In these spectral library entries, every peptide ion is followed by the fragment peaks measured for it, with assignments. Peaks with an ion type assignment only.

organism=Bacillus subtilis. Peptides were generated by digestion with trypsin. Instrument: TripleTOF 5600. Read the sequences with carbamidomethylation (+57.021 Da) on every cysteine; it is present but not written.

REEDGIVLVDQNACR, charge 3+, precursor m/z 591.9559
[
84.046, 2932 = immonium E-H2O
86.097, 6230 = immonium L/I
175.120, 2198 = y1
213.161, 1466 = IV internal
244.091, 3298 = DQ internal
318.124, 2932 = y2-NH3
335.149, 3298 = y2
389.156, 1466 = y3-NH3
406.186, 3298 = y3
415.202, 2664 = b3
429.169, 1107 = DQNA internal
513.196, 4031 = b4-NH3
520.221, 3665 = y4
530.223, 7017 = b4
570.226, 2566 = b5-NH3
587.246, 10000 = b5
631.268, 4397 = y5-NH3
648.292, 7163 = y5
700.320, 9526 = b6
746.292, 1840 = y6-NH3
771.403, 5864 = a7
799.386, 5864 = b7
862.378, 5132 = y7
912.463, 2297 = b8
975.467, 6597 = y8
]
Posterior probability: 99%

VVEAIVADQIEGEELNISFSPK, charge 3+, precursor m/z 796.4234
[
328.191, 3228 = b3
331.183, 3430 = y6-NH3 2+
331.201, 4871 = y3
357.179, 1819 = DQI internal
371.193, 1874 = QIE internal
399.222, 10000 = b4
413.240, 4453 = VEAI internal
478.269, 2017 = y4
512.315, 3887 = b5
565.290, 4646 = y5
611.376, 2130 = b6
678.394, 3281 = y6
792.421, 3630 = y7
905.520, 3228 = y8
1220.645, 2622 = y11
1349.669, 2218 = y12
]
Posterior probability: 99%